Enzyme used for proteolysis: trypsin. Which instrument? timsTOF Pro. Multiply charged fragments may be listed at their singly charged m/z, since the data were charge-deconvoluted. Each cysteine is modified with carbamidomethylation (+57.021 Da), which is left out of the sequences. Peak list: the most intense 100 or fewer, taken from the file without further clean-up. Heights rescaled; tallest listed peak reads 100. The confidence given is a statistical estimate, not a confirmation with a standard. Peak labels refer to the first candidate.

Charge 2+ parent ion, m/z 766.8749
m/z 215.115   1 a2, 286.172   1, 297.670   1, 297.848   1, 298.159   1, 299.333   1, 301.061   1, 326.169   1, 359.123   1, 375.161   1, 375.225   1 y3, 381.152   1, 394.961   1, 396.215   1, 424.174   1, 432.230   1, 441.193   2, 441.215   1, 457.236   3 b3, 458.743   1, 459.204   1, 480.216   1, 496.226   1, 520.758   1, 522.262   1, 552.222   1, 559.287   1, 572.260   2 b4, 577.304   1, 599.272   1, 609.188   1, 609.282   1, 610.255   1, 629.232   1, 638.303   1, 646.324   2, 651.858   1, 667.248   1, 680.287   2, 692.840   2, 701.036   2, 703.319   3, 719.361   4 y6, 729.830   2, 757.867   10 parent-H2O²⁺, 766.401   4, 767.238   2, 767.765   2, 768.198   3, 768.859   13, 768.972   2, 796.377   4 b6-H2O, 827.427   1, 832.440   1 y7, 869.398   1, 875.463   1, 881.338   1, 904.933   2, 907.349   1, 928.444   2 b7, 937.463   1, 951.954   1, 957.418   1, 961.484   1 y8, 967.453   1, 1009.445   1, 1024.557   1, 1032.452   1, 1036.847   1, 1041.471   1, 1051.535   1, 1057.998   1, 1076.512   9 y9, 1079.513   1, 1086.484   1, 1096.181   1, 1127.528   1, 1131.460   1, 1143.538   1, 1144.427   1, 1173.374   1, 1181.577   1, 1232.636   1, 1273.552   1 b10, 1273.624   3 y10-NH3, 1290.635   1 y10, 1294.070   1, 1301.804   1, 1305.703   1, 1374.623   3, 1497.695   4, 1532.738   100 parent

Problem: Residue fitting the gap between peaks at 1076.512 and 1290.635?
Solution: That is a gap of 214.123, so it matches lysine (K) with hydroxyisobutyrylation (residue mass 214.132).

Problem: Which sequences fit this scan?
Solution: NQK(hib)DEINETDLK
Chance of being right: 0.90

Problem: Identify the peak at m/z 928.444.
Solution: For m/z 928.444, the assignment is b7: the first 7 residues (NQKDEIN), charge 1+.

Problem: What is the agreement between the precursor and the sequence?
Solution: Error -0.9 ppm vs. calculated m/z 766.8756.

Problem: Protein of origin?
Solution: Amino acid transporter heavy chain SLC3A2 (Slc3a2, P10852), residues 160 to 171.